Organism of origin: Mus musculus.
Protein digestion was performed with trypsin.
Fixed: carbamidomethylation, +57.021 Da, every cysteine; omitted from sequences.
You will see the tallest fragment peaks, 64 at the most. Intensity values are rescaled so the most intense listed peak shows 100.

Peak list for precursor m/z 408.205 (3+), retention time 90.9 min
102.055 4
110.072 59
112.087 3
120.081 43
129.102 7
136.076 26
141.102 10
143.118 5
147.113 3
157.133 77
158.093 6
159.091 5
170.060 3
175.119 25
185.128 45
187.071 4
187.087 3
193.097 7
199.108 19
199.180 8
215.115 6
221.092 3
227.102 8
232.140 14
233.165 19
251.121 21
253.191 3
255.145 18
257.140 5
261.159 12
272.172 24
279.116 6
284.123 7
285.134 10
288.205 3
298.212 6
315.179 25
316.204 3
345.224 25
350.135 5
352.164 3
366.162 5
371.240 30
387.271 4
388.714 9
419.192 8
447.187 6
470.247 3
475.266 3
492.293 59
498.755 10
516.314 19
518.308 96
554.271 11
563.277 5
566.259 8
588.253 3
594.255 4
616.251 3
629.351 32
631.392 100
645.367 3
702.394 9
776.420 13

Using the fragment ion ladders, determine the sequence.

The 3+ precursor at m/z 408.205 corresponds to a neutral mass of 1221.593 Da.

Beginning at water plus a proton (19.018), read the y ions from the C-terminus:
y1 175.119: +156.101 = R
y2 232.140: +57.021 = G
y3 345.224: +113.084 = L/I
y4 492.293: +147.069 = F
y5 629.351: +137.058 = H
y6 776.420: +147.069 = F
From the final y ion to the full peptide (MH+): 446.18 = an unassigned stretch

Start at 1.007 (a proton) and follow the b series from the N-terminus:
b2 227.102: +226.095 = maybe E + P; order not shown
b3 284.123: +57.021 = G
b4 447.187: +163.064 = Y
b5 594.255: +147.068 = F

So far the sequence reads [gap 226.095]GYFHFLGR, with masses in place of the unread parts. L stands for leucine or isoleucine, which have the same mass.

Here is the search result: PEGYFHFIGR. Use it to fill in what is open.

The gap of 226.095 is PE, calculated 226.095.
The whole peptide comes to 1221.593 Da, against 1221.593 measured.

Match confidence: confident, 99%
Assignments:
E immonium: 102.055
H immonium: 110.072
R-NH3 immonium: 112.087
F immonium: 120.081
Y immonium: 136.076
y1-NH3: 158.093
y1: 175.119
int EG: 187.071
int GY-CO: 193.097
a2: 199.108
y2-NH3: 215.115
int GY: 221.092
b2: 227.102
y2: 232.140
int FI-CO: 233.165
int FH-CO: 257.140
int FI: 261.159
b3: 284.123
int FH: 285.134
y5 2+: 315.179
y3: 345.224
int EGY: 350.135
b6 2+: 366.162
y6 2+: 388.714
a4: 419.192
b4: 447.187
y7 2+: 470.247
y4-NH3: 475.266
y4: 492.293
y8 2+: 498.755
y9-H2O 2+: 554.271
y9 2+: 563.277
a5: 566.259
b5: 594.255
y5: 629.351
y6: 776.420